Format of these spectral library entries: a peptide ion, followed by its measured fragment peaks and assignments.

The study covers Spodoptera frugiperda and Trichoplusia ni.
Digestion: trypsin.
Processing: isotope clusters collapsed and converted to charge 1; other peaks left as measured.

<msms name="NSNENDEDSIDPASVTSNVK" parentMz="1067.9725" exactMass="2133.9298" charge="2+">
<mz>129.1023 130.0863 138.0549 147.1128 163.0598 169.1334 174.0872 184.0716 185.0558 202.0822 204.0865 216.0980 226.0820 230.0767 244.0927 246.1814 281.0882 284.1213 298.1128 299.0978 303.1296 316.1245 331.1245 337.1869 341.1085 343.1971 353.1452 358.1340 359.1179 360.2239 402.1971 411.1137 428.1407 445.1674 447.2561 452.2119 456.1366 474.1472 508.1328 525.1561 542.1874 543.1658 548.3037 571.2732 640.1868 647.3716 657.2129 674.2376 734.4033 756.3892 769.2241 786.2559 805.4419 871.4196 884.4830 885.4697 902.4930 970.3041 999.5086 1017.5208 1130.6033 1217.6393 1332.6620 1461.7012</mz>
<abundance>483 378 501 746 427 333 413 438 468 3049 497 335 652 322 1241 614 404 324 349 813 492 768 322 389 671 352 364 319 462 1001 521 356 540 1240 1967 415 315 322 323 340 345 413 4475 369 525 1139 623 357 1938 793 558 310 399 428 380 563 10000 362 374 4041 801 1473 1221 579</abundance>
<ann>"y1-H2O" "y1-NH3" "" "y1" "" "" "a2" "b2-H2O" "b2-NH3" "b2" "" "int NE-CO" "int NE-H2O" "int ND" "int NE" "y2" "" "int DPA" "b3-H2O" "b3-NH3" "int TSN" "b3" "int SNE" "" "int END-H2O" "y3-NH3" "" "int NEN" "int END" "y3" "int VTSN" "" "b4-NH3" "b4" "y4" "" "" "int NDED" "" "" "b5-NH3" "" "y5" "" "" "y6" "b6-NH3" "b6" "y7" "" "" "b7-NH3" "y8" "" "y9-H2O" "y9-NH3" "y9" "" "y10-H2O" "y10" "y11" "y12" "y13" "y14"</ann>
</msms>
Confidence: secure, 99%

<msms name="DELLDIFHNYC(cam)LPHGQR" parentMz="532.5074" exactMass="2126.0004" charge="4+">
<mz>110.0716 115.0503 120.0810 129.1024 130.0864 133.0431 136.0757 143.1177 147.1127 156.0766 157.0607 166.0614 171.1492 172.0601 174.0553 175.0718 175.1191 181.0608 183.0555 183.1129 185.0712 197.1284 199.0711 199.1805 201.1234 215.1391 217.0819 227.1753 229.1176 233.1650 235.1183 243.1338 245.0766 249.1330 252.1101 257.1399 262.1389 285.1351 294.1816 342.2014 358.1634 360.1993 493.2140 497.2594 545.3298 559.2623 572.7722 576.3021 577.2823 594.3105 658.4142 707.3958 711.3318 790.3527 823.4081 837.3537 867.4216 1002.4298 1030.4915 1144.5280 1281.5887 1428.6633 1656.7806 1657.7765</mz>
<abundance>5532 548 5483 2164 1201 1254 3613 676 2095 820 1309 570 833 517 528 640 2625 3442 627 508 978 747 1820 4014 2664 1705 7666 1389 1439 946 529 856 5610 839 1002 649 659 1973 603 1200 512 1952 509 1832 981 927 630 513 674 10000 527 878 500 595 541 1797 1171 1882 1807 2563 4275 730 547 638</abundance>
<ann>"imm(H)" "" "imm(F)" "" "" "imm(C(cam))" "imm(Y)" "" "" "" "" "" "" "" "" "" "y1" "" "" "" "" "" "" "int LL-CO" "int LD-CO" "int EL-CO" "a2" "int LL" "int LD" "" "int PH" "int EL" "b2" "y4++" "int HN" "int FH-CO" "" "int FH" "" "int LLD" "b3" "y3" "" "y4" "" "" "y9++" "" "y5-NH3" "y5" "" "y6" "" "" "" "" "y7" "" "y8" "y9" "y10" "y11" "y13" "y13 iso1"</ann>
</msms>
Confidence: secure, 99%

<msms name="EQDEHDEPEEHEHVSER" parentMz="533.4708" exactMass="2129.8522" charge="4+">
<mz>110.0715 129.0659 129.1023 130.0499 141.1021 169.0969 175.1188 195.0760 199.1075 212.1027 217.0816 221.1031 223.0709 227.1022 239.1136 240.0975 241.0818 244.1652 245.0766 249.0980 253.0927 267.1083 304.1611 338.0979 356.1461 364.1245 378.1398 382.1349 391.1930 396.1499 490.2620 493.1700 497.1619 576.2645 604.2007 608.1895 622.2416 627.3203 701.2125 705.3588 719.2228 736.2458 738.3522 756.3622 848.2667 865.2965 893.4218 931.4481 988.4677 1004.4547 1022.4653 1066.5764 1103.4961 1115.4796 1133.4945 1161.4923 1190.5277 1212.5439 1248.5585 1359.5985 1492.6274 1629.6866 1966.7782 1984.7850</mz>
<abundance>10000 4270 1313 545 550 486 3325 958 853 1250 944 1328 576 1259 542 2059 457 510 450 2086 1161 2325 439 706 632 1459 620 1226 4429 529 3225 626 684 883 541 662 457 5874 1070 453 1853 1544 648 3137 967 869 4275 812 1367 2285 1848 936 445 434 1962 543 779 1019 6221 2023 1053 2457 648 1260</abundance>
<ann>"imm(H)" "" "" "" "" "" "y1" "" "int EP-CO" "" "int SE" "" "" "int EP" "int EH-CO" "b2-H2O" "b2-NH3" "" "int DE" "int EH-H2O" "int HD" "int EH" "y2" "" "int EPE" "int DEH-H2O" "int EEH-H2O" "int DEH" "y3" "int EEH" "y4" "" "int DEHD" "" "" "" "int PEEHE" "y5" "" "" "" "b6-H2O" "y6-H2O" "y6" "" "b7-H2O" "y7" "" "" "y8-H2O" "y8" "" "" "" "y9-H2O" "" "" "" "y10" "y11-H2O" "y12" "y13" "" "y16-NH3"</ann>
</msms>
Confidence: secure, 99%

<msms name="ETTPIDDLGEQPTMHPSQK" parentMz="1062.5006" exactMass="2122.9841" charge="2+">
<mz>110.0715 116.0707 129.1022 147.1127 183.1490 185.0918 195.0763 199.1075 211.1439 213.0867 231.0973 235.1189 249.0983 258.1444 267.1090 268.1296 275.1707 295.1398 296.1223 313.1503 314.1327 326.1701 344.1446 362.2027 385.1711 411.1879 427.2175 439.2122 441.1958 441.2458 459.2558 467.2076 496.2783 526.2869 536.2083 542.2418 554.2815 578.3097 596.3151 727.3530 740.3439 754.3235 779.3492 781.3282 850.3893 868.4028 894.4133 907.4369 925.4536 998.4792 1035.5017 1036.4867 1124.4670 1182.5530 1222.5577 1239.5756 1334.6067 1352.6615 1467.6798 1582.7161 1774.8358 1792.8500 2060.0662 2104.9961</mz>
<abundance>971 564 816 703 5151 775 1114 670 1517 2001 499 670 506 841 673 604 677 627 909 657 2260 4878 712 1965 516 535 804 684 7021 700 10000 1202 511 1061 551 1000 1255 1416 2064 911 918 680 533 1427 526 1312 601 1164 8145 498 583 2639 612 984 521 5703 1185 2158 736 3081 811 3809 1173 682</abundance>
<ann>"imm(H)" "" "y1-H2O" "y1" "int PI-CO" "int PS" "" "int TP" "int PI" "b2-H2O" "b2" "int HP" "" "y2-NH3" "" "" "y2" "int PSQ-H2O" "" "int PSQ" "b3-H2O" "int PID" "int IDD" "y3" "" "b4-H2O" "int TPID" "" "int PIDD" "y4-H2O" "y4" "int PTMH" "" "" "" "" "int PIDDL" "" "y5" "y6" "" "b7-H2O" "" "" "" "" "" "y8-H2O" "y8" "" "y9-H2O" "y9-NH3" "" "y10" "y11-NH3" "y11" "" "y12" "y13" "y14" "y16-H2O" "y16" "" ""</ann>
</msms>
Confidence: secure, 99%

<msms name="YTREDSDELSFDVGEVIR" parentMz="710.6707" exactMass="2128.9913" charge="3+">
<mz>110.0716 120.0810 127.0867 129.1024 136.0758 147.1128 156.0768 158.0923 173.1286 175.0901 175.1190 183.1130 187.0717 187.1074 197.1284 201.1235 203.0850 207.1129 215.1385 217.0803 219.1493 228.1350 235.1074 245.0765 247.0748 249.1600 263.1025 265.1178 269.1612 271.1746 286.1398 288.2029 312.1556 318.1101 322.1868 341.2179 350.1346 382.2452 387.2721 434.1777 516.3141 573.3354 665.2891 672.4042 692.3728 787.4311 812.4522 849.3384 867.3479 934.5007 968.3934 978.3790 991.5230 996.3895 1021.5312 1062.5597 1063.4607 1081.4753 1109.4720 1178.4969 1191.6030 1196.5095 1419.7394 1458.6091</mz>
<abundance>1957 9248 3240 1833 5435 1359 2744 709 859 2896 4341 906 729 756 684 1752 1247 3059 809 681 844 804 1705 1992 654 756 1423 1165 1239 1304 1482 804 630 1038 661 723 1617 804 1495 677 1027 9448 1558 7314 913 7324 804 674 5674 4426 1388 762 2426 10000 5171 1925 668 812 2335 2981 894 1185 970 855</abundance>
<ann>"" "imm(F)" "" "" "imm(Y)" "" "" "y1-NH3" "int LS-CO" "" "y1" "int LS-H2O" "int GE" "" "" "int LS" "" "int SF-CO" "" "int ED-CO" "" "" "int SF" "int ED" "" "" "int FD" "b2" "" "y2-NH3" "int VGE" "y2" "" "" "" "" "int SFD" "" "y3" "b7++" "y4" "y5" "b5" "y6" "" "y7" "" "b7-H2O" "b7" "y8" "a8" "b8-H2O" "" "b8" "y9" "" "" "a9" "b9" "b10-H2O" "" "b10" "" "b12"</ann>
</msms>
Confidence: secure, 99%

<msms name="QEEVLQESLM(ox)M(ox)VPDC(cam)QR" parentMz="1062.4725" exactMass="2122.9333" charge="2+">
<mz>129.1028 136.0757 147.1127 175.1191 185.0922 212.1030 213.0870 229.1176 230.1134 240.0981 241.0820 242.1499 258.1091 259.0922 303.1726 303.2038 333.1880 340.1468 341.2191 369.1404 370.1240 371.1917 387.1505 423.1858 440.2140 441.1974 456.2083 463.2086 468.2085 469.1931 486.2188 578.2324 581.2977 582.2769 599.3077 630.3088 658.2601 675.2877 709.3483 774.3558 839.3790 857.3982 864.4830 921.3882 928.4791 940.4264 989.9632 1004.4270 1053.5100 1068.4292 1117.5116 1140.5492 1141.5330 1181.5295 1204.5468 1268.5593 1269.5790 1333.5858 1380.6232 1397.6251 1461.6508 1462.6331 1510.7238 1574.7275</mz>
<abundance>509 521 569 1796 357 406 589 574 759 984 1589 1117 1925 372 486 375 406 536 844 1505 2332 585 3047 576 404 1382 367 3723 1515 2003 1086 466 638 770 642 840 788 10000 409 1324 509 646 854 546 1053 835 349 1212 447 575 840 989 460 381 2428 521 1406 1846 526 1091 866 490 906 1323</abundance>
<ann>"" "" "" "y1" "int PD-CO" "" "int PD" "int EV" "a2" "b2-H2O" "b2-NH3" "int LQ" "b2" "int EE" "y2" "" "" "" "int VLQ" "b3-H2O" "b3-NH3" "int LQE" "b3" "" "" "" "" "y3" "b4-H2O" "b4-NH3" "b4" "y4" "b5-H2O" "b5-NH3" "b5" "" "y5-NH3" "y5" "b6-H2O" "y6" "b7-NH3" "y7-CH4SO" "" "y7" "" "" "" "y8-CH4SO" "" "y8" "y9-CH4SO" "" "" "y9" "y10-CH4SO" "y10" "" "b11-NH3" "" "" "y12-CH4SO" "y12-CH4SO iso1" "" "y13-CH4SO"</ann>
</msms>
Confidence: secure, 99%